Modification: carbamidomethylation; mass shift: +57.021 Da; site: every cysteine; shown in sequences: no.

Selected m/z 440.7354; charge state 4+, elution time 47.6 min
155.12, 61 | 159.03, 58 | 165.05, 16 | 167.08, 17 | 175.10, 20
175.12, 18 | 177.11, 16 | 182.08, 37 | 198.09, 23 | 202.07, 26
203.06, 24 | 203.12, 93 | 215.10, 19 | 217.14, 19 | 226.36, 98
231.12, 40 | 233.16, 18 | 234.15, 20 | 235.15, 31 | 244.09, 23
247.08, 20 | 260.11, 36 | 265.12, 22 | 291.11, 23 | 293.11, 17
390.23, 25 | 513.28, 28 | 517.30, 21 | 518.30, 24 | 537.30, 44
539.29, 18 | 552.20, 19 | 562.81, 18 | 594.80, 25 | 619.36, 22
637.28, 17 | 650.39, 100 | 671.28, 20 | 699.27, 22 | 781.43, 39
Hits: {"VYEMLVSHIQLHYK": 0.60}
Neutral mass: 1758.912 Da
Peak identities: 235.15: a(2); 513.28: y(8) 2+; 562.81: y(9) 2+; 619.36: y(10) 2+

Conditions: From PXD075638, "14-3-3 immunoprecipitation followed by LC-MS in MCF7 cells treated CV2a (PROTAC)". The sample was sourced from Homo sapiens. Sample details: strain: MCF7; material: cells; extract: pan-14-3-3 immunoprecipitation. Enzyme: trypsin. MS/MS on Orbitrap Exploris 480, fragmentation by HCD.